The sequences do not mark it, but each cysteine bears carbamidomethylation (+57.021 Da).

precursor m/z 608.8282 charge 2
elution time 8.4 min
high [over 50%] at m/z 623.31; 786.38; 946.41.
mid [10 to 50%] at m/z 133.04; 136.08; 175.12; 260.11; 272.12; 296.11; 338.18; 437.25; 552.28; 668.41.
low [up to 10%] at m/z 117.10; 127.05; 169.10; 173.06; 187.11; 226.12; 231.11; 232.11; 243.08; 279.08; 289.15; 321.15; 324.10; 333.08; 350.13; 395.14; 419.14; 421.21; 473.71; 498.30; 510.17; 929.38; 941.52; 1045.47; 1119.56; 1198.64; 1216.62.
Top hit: QFCIAVTHLK
Confidence in the match: very likely
Mods: only the fixed ones
Formula: C55H89N15O14S
Precursor error: -1.3 ppm
Cleavages seen: 3 of 9
Order not fixed by the main ion series: Q1-F2, C3-I4, A5-V6, T7-K10
Peak labels: [(133.04, "imm C(cam)"), (419.14, "b3-NH3"), (498.30, "y4"), (668.41, "y6"), (941.52, "y8")]

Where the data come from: The peptides result from digestion with trypsin. Instrument: Orbitrap Fusion Lumos.